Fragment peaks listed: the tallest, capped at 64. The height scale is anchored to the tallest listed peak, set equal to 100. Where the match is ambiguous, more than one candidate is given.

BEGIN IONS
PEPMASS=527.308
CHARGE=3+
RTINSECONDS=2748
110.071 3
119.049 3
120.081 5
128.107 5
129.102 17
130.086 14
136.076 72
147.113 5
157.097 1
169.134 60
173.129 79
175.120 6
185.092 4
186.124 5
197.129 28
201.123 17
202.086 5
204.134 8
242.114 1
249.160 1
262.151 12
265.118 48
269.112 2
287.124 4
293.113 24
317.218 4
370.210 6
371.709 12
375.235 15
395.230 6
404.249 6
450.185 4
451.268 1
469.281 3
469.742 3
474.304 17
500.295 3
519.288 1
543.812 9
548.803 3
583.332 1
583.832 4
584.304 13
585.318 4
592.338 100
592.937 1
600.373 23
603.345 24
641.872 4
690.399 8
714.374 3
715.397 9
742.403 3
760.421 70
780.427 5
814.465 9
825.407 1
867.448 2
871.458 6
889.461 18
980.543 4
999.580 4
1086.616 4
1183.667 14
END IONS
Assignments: 147.11 [y1+] | 204.13 [y2+] | 317.22 [y3+] | 404.25 [y4+] | 600.37 [y6+] | 715.40 [y7+] | 814.47 [y8+] | 999.58 [y10+] | 500.30 [y10++] | 1086.62 [y11+] | 543.81 [y11++] | 1183.67 [y12+] | 592.34 [y12++] | 641.87 [y13++] | 690.40 [y14++] | 201.12 [b2+] | 980.54 [b10+] | 129.10 [y1-H2O+] | 130.09 [y1-NH3+] | 186.12 [y2-H2O+] | 583.33 [y12-H2O++] | 173.13 [a2+] | 242.11 [internal PSG] | 370.21 [internal PSGK] | 584.30 [internal PSGKVD]
Assignment: TVPVPSGKVDPVSLGK, confident, 99%
Monoisotopic mass: 1578.8981 Da
Bond coverage: 12 of 15
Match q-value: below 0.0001
Protein: G protein-regulated inducer of neurite outgrowth 1 (GPRIN1, Q7Z2K8)
Position in protein: 582-597
Observed mass: 1578.902 Da
Residues whose order the peaks leave open: T1-V2, G7-K8, P11-V12

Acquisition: Species listed for the study: Homo sapiens and Mus musculus. Digestion enzyme: trypsin. Data were collected with HCD fragmentation on Q Exactive.